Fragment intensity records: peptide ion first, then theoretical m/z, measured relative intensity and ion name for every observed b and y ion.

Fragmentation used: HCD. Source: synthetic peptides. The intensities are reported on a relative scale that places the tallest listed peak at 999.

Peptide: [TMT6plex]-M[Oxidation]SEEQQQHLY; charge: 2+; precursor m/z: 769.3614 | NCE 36
[182.081,40] y1;
[295.165,150] y2;
[377.206,180] b1;
[432.224,699] y3;
[464.238,140] b2;
[560.283,70] y4;
[593.280,679] b3;
[622.282,509] b8^2;
[678.824,90] b9^2;
[688.341,40] y5;
[722.323,909] b4;
[816.400,30] y6;
[850.381,839] b5;
[945.442,40] y7;
[978.440,809] b6;
[1074.485,70] y8;
[1106.499,999] b7;
[1161.517,40] y9

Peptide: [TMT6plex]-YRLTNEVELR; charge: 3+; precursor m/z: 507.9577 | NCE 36
[175.119,529] y1;
[275.171,140] b2^2;
[288.203,999] y2;
[331.713,10] b3^2;
[393.234,70] b1;
[417.246,230] y3;
[439.258,90] b5^2;
[487.269,20] y8^2;
[503.780,669] b6^2;
[516.314,240] y4;
[549.335,10] b2;
[553.314,320] b7^2;
[565.320,20] y9^2;
[617.835,999] b8^2;
[674.377,130] b9^2;
[759.400,160] y6;
[763.466,10] b4;
[860.447,140] y7;
[973.531,70] y8;
[1006.552,70] b6;
[1105.620,30] b7;
[1234.663,40] b8

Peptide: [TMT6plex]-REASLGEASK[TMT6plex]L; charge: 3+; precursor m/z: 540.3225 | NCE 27
[132.102,90] y1;
[258.161,120] b2^2;
[324.218,40] y4^2;
[337.195,130] b4^2;
[393.737,130] b5^2;
[422.248,170] b6^2;
[486.769,999] b7^2;
[489.360,270] y2;
[517.308,160] y8^2;
[522.288,609] b8^2;
[565.804,200] b9^2;
[576.392,639] y3;
[647.429,500] y4;
[776.472,70] y5;
[833.493,100] y6;
[972.531,70] b7

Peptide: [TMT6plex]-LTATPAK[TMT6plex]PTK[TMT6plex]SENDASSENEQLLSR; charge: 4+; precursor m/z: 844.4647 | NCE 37
[175.119,450] y1;
[262.151,180] y2;
[343.254,539] b1;
[375.235,150] y3;
[444.302,280] b2;
[488.319,130] y4;
[515.339,370] b3;
[566.369,90] b10^3;
[571.371,809] b7^2;
[595.380,50] b11^3;
[616.387,889] b4;
[619.897,10] b8^2;
[638.394,210] b12^3;
[670.421,60] b9^2;
[676.408,110] b13^3;
[713.440,10] b5;
[714.751,999] b14^3;
[738.430,180] b15^3;
[745.420,100] y6;
[767.440,170] b16^3;
[784.477,120] b6;
[796.451,90] b17^3;
[839.465,190] b18^3;
[849.050,20] b10^2;
[859.463,250] y7;
[864.461,50] y19^3;
[877.480,170] b19^3;
[920.494,390] b20^3;
[954.173,90] y22^3;
[963.180,130] b21^3;
[977.852,40] y23^3;
[988.506,90] y8;
[1000.875,30] b22^3;
[1011.535,130] y24^3;
[1018.508,50] y16^2;
[1067.580,170] b24^3;
[1071.622,40] b14^2;
[1075.538,180] y9;
[1107.141,20] b15^2;
[1117.559,320] y18^2;
[1141.734,30] b7;
[1162.570,190] y10;
[1233.607,460] y11;
[1296.188,30] y19^2;
[1348.634,70] y12;
[1380.237,110] b20^2;
[1430.756,20] y22^2;
[1462.677,90] y13;
[1516.799,20] y24^2;
[1591.719,30] y14;
[1678.751,40] y15

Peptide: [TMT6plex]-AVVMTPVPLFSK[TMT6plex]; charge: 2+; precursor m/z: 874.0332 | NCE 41
[301.207,789] b1;
[376.276,280] y1;
[400.276,999] b2;
[463.308,320] y2;
[499.344,869] b3;
[610.376,320] y3;
[630.385,559] b4;
[723.460,60] y4;
[731.432,350] b5;
[820.513,899] y5;
[828.485,20] b6;
[919.581,40] y6;
[927.553,120] b7;
[1016.634,190] y7;
[1117.682,50] y8;
[1248.722,40] y9

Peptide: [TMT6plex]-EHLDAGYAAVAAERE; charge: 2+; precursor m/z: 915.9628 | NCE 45
[148.060,60] y1;
[304.162,250] y2;
[359.213,999] b1;
[433.204,40] y3;
[496.272,569] b2;
[504.241,40] y4;
[508.256,190] b7^2;
[543.775,140] b8^2;
[575.278,90] y5;
[609.356,130] b3;
[674.347,40] y6;
[724.383,360] b4;
[745.384,40] y7;
[795.420,50] b5;
[816.421,40] y8;
[852.441,200] b6;
[979.484,90] y9;
[1015.505,70] b7;
[1036.506,50] y10;
[1086.542,50] b8;
[1107.543,250] y11;
[1157.579,30] b9;
[1222.570,50] y12;
[1335.654,30] y13

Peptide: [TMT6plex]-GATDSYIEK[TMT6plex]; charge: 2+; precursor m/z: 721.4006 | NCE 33
[287.192,140] b1;
[358.229,200] b2;
[376.276,519] y1;
[459.276,130] b3;
[505.318,380] y2;
[574.303,999] b4;
[618.402,230] y3;
[661.335,190] b5;
[781.466,160] y4;
[824.399,400] b6;
[868.498,799] y5;
[937.483,340] b7;
[983.525,180] y6;
[1066.525,360] b8;
[1084.572,310] y7;
[1155.609,90] y8

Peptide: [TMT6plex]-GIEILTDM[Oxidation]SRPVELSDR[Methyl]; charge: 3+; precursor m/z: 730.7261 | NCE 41
[189.135,999] y1;
[287.192,190] b1;
[304.162,30] y2;
[391.194,60] y3;
[400.276,190] b2;
[415.224,40] y7^2;
[493.275,220] y8^2;
[504.278,190] y4;
[529.318,689] b3;
[536.791,140] y9^2;
[610.309,40] y10^2;
[633.320,130] y5;
[642.402,470] b4;
[732.389,70] y6;
[755.486,190] b5;
[829.441,490] y7;
[831.430,30] y14^2;
[843.950,10] b13^2;
[856.534,60] b6;
[971.561,210] b7;
[985.543,180] y8

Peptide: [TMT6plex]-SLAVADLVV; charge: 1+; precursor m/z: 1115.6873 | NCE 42
[317.202,759] b1;
[430.286,839] b2;
[501.323,999] b3;
[600.392,260] b4;
[671.429,90] b5;
[786.456,420] b6;
[899.540,20] b7

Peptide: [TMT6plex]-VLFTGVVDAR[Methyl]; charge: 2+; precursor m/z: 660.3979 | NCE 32
[189.135,220] y1;
[260.172,999] y2;
[329.239,310] b1;
[375.199,20] y3;
[442.323,170] b2;
[474.267,10] y4;
[573.336,10] y5;
[589.391,110] b3;
[630.357,70] y6;
[690.439,70] b4;
[731.405,80] y7;
[747.460,110] b5;
[846.529,100] b6;
[878.473,140] y8;
[945.597,50] b7;
[991.557,230] y9;
[1060.624,460] b8;
[1131.661,60] b9